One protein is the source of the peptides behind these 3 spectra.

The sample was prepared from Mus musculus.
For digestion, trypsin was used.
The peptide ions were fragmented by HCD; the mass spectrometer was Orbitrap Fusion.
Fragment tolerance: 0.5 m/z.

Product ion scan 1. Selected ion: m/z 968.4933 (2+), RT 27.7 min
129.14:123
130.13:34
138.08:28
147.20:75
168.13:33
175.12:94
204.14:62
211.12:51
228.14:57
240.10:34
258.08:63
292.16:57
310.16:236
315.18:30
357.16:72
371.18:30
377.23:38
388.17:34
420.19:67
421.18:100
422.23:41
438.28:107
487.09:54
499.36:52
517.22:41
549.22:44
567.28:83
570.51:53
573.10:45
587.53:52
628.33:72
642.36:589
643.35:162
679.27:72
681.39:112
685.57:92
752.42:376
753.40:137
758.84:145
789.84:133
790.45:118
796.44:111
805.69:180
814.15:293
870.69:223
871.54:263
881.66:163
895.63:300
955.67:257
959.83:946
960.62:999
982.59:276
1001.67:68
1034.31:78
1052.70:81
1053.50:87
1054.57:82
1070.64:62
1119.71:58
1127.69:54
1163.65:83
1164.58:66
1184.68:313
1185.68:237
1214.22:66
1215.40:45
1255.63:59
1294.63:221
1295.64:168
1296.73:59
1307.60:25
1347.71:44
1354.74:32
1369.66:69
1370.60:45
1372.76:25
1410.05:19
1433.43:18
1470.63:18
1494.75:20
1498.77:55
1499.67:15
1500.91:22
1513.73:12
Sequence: AREGLDKLVSDANEQYK
Assignment confidence: 0.99
Explained peaks: 959.83 is p-H2O++ | 642.36 is b6+ | 752.42 is y6+ | 1184.68 is b11+ | 895.63 is b16++ | 814.15 is b15++ | 982.59 is b9+ | 1185.68 is b11+ isotope | 310.16 is y2+ | 1294.63 is y11+ | 1295.64 is y11+ isotope | 643.35 is b6+ isotope | 129.14 is y1-H2O+ | 790.45 is y14++ | 681.39 is y5+ | 438.28 is y3+ | 421.18 is y3-NH3+ | 685.57 is b13++ | 1053.50 is y9+ | 567.28 is y4+ | 1052.70 is b10-NH3+ | 147.20 is y1+ | 357.16 is b3+ | 1369.66 is b13+ | 420.19 is y3-H2O+ | 1255.63 is b12+ | 292.16 is y2-H2O+ | 228.14 is b2+ | 1498.77 is b14+ | 499.36 is a5+ | 211.12 is b2-NH3+ | 1370.60 is b13+ isotope | 549.22 is y4-H2O+ | 1499.67 is b14+ isotope

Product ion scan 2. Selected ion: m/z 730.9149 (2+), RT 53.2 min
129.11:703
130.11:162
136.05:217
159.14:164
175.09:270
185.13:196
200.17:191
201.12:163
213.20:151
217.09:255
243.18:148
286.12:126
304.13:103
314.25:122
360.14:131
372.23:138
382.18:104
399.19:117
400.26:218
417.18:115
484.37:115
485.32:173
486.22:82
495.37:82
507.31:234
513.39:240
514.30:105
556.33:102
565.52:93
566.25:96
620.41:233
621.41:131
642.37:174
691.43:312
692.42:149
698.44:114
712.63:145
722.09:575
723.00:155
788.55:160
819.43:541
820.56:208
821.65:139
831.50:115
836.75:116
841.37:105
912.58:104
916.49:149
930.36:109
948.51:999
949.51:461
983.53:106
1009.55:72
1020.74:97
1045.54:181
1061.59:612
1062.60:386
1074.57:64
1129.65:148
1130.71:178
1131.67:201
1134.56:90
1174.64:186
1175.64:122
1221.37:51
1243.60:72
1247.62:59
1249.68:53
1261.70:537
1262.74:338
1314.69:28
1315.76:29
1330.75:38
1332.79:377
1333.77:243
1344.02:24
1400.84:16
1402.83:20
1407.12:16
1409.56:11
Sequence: KASLLEQALFNAR
Assignment confidence: 0.99
Explained peaks: 948.51 is y8+ | 1061.59 is y9+ | 722.09 is p-H2O++ | 819.43 is y7+ | 1261.70 is y11+ | 949.51 is y8+ isotope | 1062.60 is y9+ isotope | 1332.79 is y12+ | 1262.74 is y11+ isotope | 691.43 is y6+ | 175.09 is y1+ | 1333.77 is y12+ isotope | 513.39 is b5+ | 507.31 is y4+ | 620.41 is y5+ | 400.26 is b4+ | 820.56 is y7+ isotope | 200.17 is b2+ | 1174.64 is y10+ | 642.37 is b6+ | 485.32 is a5+ | 692.42 is y6+ isotope | 372.23 is a4+ | 360.14 is y3+ | 1175.64 is y10+ isotope | 514.30 is b5+ isotope | 841.37 is b8+ | 382.18 is b4-H2O+ | 495.37 is b5-H2O+ | 1243.60 is y11-H2O+ | 1315.76 is y12-NH3+ | 1314.69 is y12-H2O+

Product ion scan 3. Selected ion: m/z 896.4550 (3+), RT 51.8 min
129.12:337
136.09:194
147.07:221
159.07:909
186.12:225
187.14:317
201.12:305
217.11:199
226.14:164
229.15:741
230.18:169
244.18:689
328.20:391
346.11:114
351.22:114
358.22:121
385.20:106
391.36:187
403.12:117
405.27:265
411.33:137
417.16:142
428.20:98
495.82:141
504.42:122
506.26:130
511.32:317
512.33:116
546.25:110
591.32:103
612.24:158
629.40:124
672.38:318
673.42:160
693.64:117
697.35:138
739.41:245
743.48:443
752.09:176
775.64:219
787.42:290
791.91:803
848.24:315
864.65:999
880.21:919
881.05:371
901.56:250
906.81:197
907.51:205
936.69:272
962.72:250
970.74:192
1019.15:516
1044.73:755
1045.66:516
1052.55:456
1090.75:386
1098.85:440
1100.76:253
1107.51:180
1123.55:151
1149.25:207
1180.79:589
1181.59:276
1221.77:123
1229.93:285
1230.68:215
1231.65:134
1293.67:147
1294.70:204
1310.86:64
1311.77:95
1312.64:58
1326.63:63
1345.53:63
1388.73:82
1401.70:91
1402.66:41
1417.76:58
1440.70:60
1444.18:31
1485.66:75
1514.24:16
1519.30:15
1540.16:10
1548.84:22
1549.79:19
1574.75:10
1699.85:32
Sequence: VEVYQQQIEMEKLNHQGELMLK
Assignment confidence: 0.99
Explained peaks: 229.15 is b2+ | 1180.79 is y19++ | 1019.15 is b17-H2O++ | 1052.55 is y9-NH3+ | 1098.85 is y18++ | 328.20 is b3+ | 129.12 is y1-H2O+ | 201.12 is a2+ | 787.42 is y19+++ | 1229.93 is y20++ | 147.07 is y1+ | 1149.25 is b19++ | 1294.70 is y21++ | 906.81 is y15++ | 136.09 is imm. Y | 391.36 is y3+ | 1293.67 is y11-NH3+ | 504.42 is y4+ | 591.32 is a5+ | 1310.86 is y11+ | 1699.85 is y14+

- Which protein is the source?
  Microtubule-actin cross-linking factor 1, isoforms 6/7 (Macf1, Q69ZZ9).